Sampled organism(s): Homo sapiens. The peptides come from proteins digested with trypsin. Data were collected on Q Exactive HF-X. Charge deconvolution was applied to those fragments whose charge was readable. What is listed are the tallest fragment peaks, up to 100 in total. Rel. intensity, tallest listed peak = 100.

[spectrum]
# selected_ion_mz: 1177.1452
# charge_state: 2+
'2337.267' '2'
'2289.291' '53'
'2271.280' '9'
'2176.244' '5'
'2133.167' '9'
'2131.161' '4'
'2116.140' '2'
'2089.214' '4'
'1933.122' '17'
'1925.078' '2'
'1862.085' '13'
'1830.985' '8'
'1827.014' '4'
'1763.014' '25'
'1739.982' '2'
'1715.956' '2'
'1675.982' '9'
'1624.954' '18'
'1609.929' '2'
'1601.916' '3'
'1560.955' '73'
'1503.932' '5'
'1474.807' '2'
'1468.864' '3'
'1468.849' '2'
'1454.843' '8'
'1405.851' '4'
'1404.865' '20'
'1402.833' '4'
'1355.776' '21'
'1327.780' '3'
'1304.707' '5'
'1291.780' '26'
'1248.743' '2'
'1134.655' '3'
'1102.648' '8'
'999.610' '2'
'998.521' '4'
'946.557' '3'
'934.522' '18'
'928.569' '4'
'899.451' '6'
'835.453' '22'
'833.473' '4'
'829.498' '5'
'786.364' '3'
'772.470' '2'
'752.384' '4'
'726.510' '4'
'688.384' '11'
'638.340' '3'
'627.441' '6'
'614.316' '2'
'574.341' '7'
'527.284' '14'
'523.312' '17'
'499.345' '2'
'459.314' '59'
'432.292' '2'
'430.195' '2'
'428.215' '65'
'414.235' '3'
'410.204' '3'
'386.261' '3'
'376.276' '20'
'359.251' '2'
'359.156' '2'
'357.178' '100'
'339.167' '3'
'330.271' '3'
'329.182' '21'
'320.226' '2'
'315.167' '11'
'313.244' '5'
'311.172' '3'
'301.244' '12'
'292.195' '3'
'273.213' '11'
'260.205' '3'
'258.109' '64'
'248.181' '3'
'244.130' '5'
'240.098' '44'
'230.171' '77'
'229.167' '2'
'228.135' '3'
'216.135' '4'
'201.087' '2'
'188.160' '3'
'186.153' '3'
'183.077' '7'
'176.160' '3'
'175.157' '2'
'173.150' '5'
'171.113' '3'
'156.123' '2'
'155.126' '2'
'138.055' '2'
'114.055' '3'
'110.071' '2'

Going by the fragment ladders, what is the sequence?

The neutral mass of the precursor (m/z 1177.1452, 2+) is 2352.276 Da.

y series (read from the C-terminus; start 19.018, water plus a proton):
y1 376.276: +357.258 = K(+229.16)
y2 523.312: +147.036 = M(+15.99)
y3 638.340: +115.028 = D
y4 752.384: +114.044 = N
y5 899.451: +147.067 = F
y? 1468.864: +569.413 = unidentified residues
y? 1624.954: +156.090 = a mass that would fit R, or G + V
y? 1739.982: +115.028 = D
y? 1827.014: +87.032 = S
Step from the final y ion to the whole peptide (MH+): 526.27 = unidentified residues

Reading the b ions from the N-terminus, with a proton (1.007) as the start:
b1 114.055: +113.048 = A with the terminal +42.01
b2 201.087: +87.032 = S
b3 258.109: +57.022 = G
b4 357.178: +99.069 = V
b5 428.215: +71.037 = A
b6 527.284: +99.069 = V
b7 614.316: +87.032 = S
b9 786.364: +172.048 = a mass that would fit D + G
b11 998.521: +212.157 = a mass that would fit L/I + V
b12 1355.776: +357.255 = K(+229.16)
b13 1454.843: +99.067 = V
b14 1601.916: +147.073 = F
b15 1715.956: +114.040 = N
b16 1830.985: +115.029 = D
MH+ less water exceeds the last b ion by 504.29, corresponding to a mass that would fit K(+229.16) + M(+15.99)

Across the two ladders, b 786.364 to the complement of y 1624.954: 57.03 = G
Across the two ladders, b 786.364 to the complement of y 1468.864: 99.06 = V
Across the two ladders, b 998.521 to the complement of y 1468.864: 113.09 = L/I

[Acetyl]-ASGVAVSDGVIK[TMT6plex]VFNDM[Oxidation]K[TMT6plex] is the matched peptide, and its calculated mass is 2352.276 Da. The masses do not tell L from I, so that choice is not read from the ladders.

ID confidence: 0.99
Annotated peaks: {"357.18": "b4", "230.17": "intact tag", "1560.96": "y10-CH4SO", "428.22": "b5", "258.11": "b3", "459.31": "y2-CH4SO", "240.10": "b3-H2O", "1291.78": "y7-CH4SO", "1763.01": "y12-CH4SO", "835.45": "y5-CH4SO", "329.18": "a4", "1355.78": "b12", "1404.87": "y8-CH4SO", "376.28": "y1", "934.52": "y6-CH4SO", "1624.95": "y10", "523.31": "y2", "1933.12": "y14-CH4SO", "527.28": "b6", "1862.09": "y13-CH4SO", "688.38": "y4-CH4SO", "315.17": "internal-SGVA", "1675.98": "y11-CH4SO", "1830.99": "b16", "1454.84": "b13", "183.08": "b2-H2O", "574.34": "y3-CH4SO", "627.44": "internal-GVIK[TMT6plex]", "899.45": "y5", "244.13": "internal-SGV", "2176.24": "y17-CH4SO", "1503.93": "y9-CH4SO", "1827.01": "y12", "2089.21": "y16-CH4SO", "752.38": "y4", "998.52": "b11", "114.06": "b1", "1327.78": "a12", "1468.86": "y8", "1601.92": "b14", "228.14": "internal-GVA", "410.20": "b5-H2O", "339.17": "b4-H2O", "638.34": "y3", "786.36": "b9", "614.32": "b7", "1715.96": "b15", "359.16": "internal-VSDG", "201.09": "b2", "1739.98": "y11", "359.25": "y1-NH3"}